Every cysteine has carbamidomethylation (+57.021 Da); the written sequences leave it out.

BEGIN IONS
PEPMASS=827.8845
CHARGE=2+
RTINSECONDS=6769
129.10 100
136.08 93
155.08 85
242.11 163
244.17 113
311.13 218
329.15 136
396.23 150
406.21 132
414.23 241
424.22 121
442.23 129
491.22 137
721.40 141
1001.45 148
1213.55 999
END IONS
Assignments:
129.10: y1-H2O
136.08: imm. Y
155.08: b2
242.11: b3
311.13: b4-H2O
329.15: b4
414.23: a5
424.22: b5-H2O
442.23: b5
1001.45: y8
1213.55: y10
Suggested sequence: PGSSLPDYNFEEATK (prob. 90%)
Modifications: none; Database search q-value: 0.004; Neutral mass: 1653.754 Da; Order not shown by the fragments: P1-G2, P6-D7, Y8-K15

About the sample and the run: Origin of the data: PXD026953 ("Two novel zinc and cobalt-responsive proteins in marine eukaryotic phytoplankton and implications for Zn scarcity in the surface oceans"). Recorded for this sample: organism: Thalassiosira pseudonana; strain: CCMP1335; material: whole cells; treatment: zinc added (no cobalt); time: log phase; medium: EDTA-buffered trace metal seawater medium. enzyme=trypsin. The experiment used Q Exactive as its mass spectrometer.